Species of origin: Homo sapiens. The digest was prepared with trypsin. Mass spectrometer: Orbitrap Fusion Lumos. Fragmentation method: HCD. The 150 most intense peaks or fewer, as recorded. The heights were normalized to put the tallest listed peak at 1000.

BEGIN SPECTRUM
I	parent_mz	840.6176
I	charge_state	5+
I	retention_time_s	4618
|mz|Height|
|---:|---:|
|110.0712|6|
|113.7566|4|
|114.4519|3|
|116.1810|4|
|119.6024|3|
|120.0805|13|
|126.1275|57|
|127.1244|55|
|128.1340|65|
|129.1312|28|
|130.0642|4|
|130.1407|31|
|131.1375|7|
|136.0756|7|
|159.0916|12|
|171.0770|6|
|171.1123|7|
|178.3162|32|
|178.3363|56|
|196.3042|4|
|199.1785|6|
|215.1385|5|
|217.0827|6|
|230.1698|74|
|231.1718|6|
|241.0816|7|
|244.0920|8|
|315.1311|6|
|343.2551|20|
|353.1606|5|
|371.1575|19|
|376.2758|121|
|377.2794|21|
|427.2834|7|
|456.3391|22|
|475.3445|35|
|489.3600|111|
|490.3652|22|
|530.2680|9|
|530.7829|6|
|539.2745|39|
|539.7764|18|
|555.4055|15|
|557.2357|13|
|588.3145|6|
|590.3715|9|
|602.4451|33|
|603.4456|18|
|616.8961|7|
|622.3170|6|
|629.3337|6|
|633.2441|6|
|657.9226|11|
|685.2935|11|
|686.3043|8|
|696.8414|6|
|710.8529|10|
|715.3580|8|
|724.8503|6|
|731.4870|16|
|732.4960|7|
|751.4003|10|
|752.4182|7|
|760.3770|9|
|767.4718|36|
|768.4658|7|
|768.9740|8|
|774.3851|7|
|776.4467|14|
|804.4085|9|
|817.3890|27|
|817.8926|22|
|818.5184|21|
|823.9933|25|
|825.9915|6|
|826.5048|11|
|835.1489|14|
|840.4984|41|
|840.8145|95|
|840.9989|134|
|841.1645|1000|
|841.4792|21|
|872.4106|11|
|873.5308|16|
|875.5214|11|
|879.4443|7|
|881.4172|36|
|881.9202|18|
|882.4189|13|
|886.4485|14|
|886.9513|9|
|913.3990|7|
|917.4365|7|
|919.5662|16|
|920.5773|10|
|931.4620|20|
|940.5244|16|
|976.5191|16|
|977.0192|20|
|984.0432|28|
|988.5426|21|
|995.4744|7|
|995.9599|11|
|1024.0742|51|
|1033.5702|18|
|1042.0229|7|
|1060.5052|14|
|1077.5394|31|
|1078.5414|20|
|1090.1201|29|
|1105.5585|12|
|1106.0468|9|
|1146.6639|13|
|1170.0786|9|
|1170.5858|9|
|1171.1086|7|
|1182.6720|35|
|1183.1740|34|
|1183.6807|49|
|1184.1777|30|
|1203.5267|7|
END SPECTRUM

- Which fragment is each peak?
  - imm(F), 120.0805
- tag reporter, 126.1275
- tag reporter, 127.1244
- tag reporter, 128.1340
- tag reporter, 129.1312
- tag reporter, 130.1407
- tag reporter, 131.1375
- imm(W), 159.0916
- a2, 171.1123
- internal SE, 217.0827
- whole tag, 230.1698
- whole tag iso1, 231.1718
- internal DQ, 244.0920
- internal ADQ, 315.1311
- b4, 371.1575
- y1, 376.2758
- y1 iso1, 377.2794
- y2, 489.3600
- y2 iso1, 490.3652
- b8-H2O++, 530.2680
- b8++, 539.2745
- b8++ iso1, 539.7764
- internal PSWAD, 557.2357
- y3, 602.4451
- y3 iso1, 603.4456
- b10-H2O++, 622.3170
- internal PSWADQ, 685.2935
- b11-H2O++, 715.3580
- y4, 731.4870
- y4 iso1, 732.4960
- y9++, 768.4658
- y9++ iso1, 768.9740
- b13++, 817.3890
- b13++ iso1, 817.8926
- y5, 818.5184
- b14-H2O++, 872.4106
- b14++, 881.4172
- b14++ iso1, 881.9202
- b14++ iso2, 882.4189
- y6, 919.5662
- y6 iso1, 920.5773
- y13++, 976.5191
- y13++ iso1, 977.0192
- b16++, 995.4744
- b8-NH3, 1060.5052
- b8, 1077.5394
- b8 iso1, 1078.5414
- y15++, 1105.5585
- y16++, 1170.0786
- y16++ iso1, 1170.5858

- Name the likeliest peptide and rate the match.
  PTGDFDSK(tmt)PSWADQVEEEGEDDK(tmt)C(cam)VTSELLK(tmt) - secure, 99%

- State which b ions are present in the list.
  b4, b8, b13, b14 and b16.

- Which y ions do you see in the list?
  y1, y2, y3, y4, y5, y6, y9, y13, y15 and y16.

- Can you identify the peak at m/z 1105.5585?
  m/z 1105.5585 is due to y15++, that is, the last 15 residues (EEGEDDKCVTSELLK), charge 2+.

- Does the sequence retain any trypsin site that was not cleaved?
  Yes: after K23 (1 in all).